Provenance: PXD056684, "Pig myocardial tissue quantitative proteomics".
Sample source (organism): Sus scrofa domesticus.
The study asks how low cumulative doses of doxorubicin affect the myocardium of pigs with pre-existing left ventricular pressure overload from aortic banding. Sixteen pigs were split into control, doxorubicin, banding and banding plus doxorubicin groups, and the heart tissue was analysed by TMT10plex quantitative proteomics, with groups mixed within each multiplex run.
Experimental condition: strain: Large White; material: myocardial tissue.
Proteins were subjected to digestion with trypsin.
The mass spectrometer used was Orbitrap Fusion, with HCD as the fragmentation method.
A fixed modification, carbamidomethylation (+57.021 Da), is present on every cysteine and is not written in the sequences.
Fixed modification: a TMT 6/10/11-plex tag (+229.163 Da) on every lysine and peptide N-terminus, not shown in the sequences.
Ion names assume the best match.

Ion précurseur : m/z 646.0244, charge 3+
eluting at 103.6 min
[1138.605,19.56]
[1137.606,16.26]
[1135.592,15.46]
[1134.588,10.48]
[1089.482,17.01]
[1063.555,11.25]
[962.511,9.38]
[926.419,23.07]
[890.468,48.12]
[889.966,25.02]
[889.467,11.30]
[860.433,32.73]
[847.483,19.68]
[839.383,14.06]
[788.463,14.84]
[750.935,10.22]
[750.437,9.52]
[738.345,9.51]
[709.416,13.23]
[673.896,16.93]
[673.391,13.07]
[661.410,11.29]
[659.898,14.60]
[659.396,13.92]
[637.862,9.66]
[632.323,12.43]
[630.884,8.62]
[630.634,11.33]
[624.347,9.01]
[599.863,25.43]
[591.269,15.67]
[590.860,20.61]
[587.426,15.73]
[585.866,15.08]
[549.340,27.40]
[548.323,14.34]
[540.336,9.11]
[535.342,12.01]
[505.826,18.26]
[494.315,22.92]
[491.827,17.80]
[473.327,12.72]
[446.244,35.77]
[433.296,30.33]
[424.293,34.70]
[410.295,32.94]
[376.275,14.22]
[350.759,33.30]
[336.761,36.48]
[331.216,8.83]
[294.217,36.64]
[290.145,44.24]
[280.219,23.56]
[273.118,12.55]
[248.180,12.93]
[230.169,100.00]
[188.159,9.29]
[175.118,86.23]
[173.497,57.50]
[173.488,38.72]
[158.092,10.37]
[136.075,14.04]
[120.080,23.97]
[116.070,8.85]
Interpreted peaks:
- 175.118: y1
- 290.145: y2
- 591.269: y5
- 738.345: y6
- 839.383: y7
- 926.419: y8
- 1089.482: y9
- 587.426: b1
- 294.217: b1(2+)
- 350.759: b2(2+)
- 424.293: b3(2+)
- 505.826: b4(2+)
- 549.340: b5(2+)
- 599.863: b6(2+)
- 158.092: y1-NH3
- 273.118: y2-NH3
- 540.336: b5-H2O(2+)
- 590.860: b6-H2O(2+)
- 750.437: b9-H2O(2+)
- 120.080: imm. F
- 136.075: imm. Y
- 230.169: intact tag
- 750.935: b9-H2O(2+)+i
Top hit: KLFYSTFATEDR 0.99
Modifications: only the fixed ones
Formula: C84[13C]8H140N18[15N]2O25
Mass error: +0.3 ppm
Cleavages seen: 9 of 11
Observed mass: 1935.051 Da
Further peaks fit a co-eluting peptide: TDWLDGK, 2+, precursor 646.87. Ions: y1 376.275, y2 433.296, b2 446.244, y3 548.323, b3 632.323, y4 661.410, y5 847.483, b5 860.433, y6 962.511